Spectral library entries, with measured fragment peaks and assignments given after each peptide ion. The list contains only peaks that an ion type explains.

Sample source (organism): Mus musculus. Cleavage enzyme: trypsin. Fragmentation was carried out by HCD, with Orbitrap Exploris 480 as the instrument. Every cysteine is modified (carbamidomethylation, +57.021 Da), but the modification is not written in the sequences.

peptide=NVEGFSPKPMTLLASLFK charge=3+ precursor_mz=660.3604
```text
120.081 [39] immonium F
129.102 [35] y1-H2O
130.086 [8] y1-NH3
147.113 [15] y1
157.097 [5] internal SP-CO
185.092 [5] internal SP
186.124 [100] a2
201.125 [5] internal SL
214.118 [22] b2
226.155 [32] internal PK
294.181 [21] y2
313.188 [7] internal SPK
343.161 [7] b3
407.264 [5] y3
494.299 [10] y4
565.333 [11] y5
678.425 [7] y6
818.955 [6] y15(2+)
819.459 [8] y15(2+)+i
874.471 [5] y16-H2O(2+)
883.483 [17] y16(2+)
892.554 [6] y8
1120.643 [34] y10
1345.793 [8] y12
```
Match probability: 99%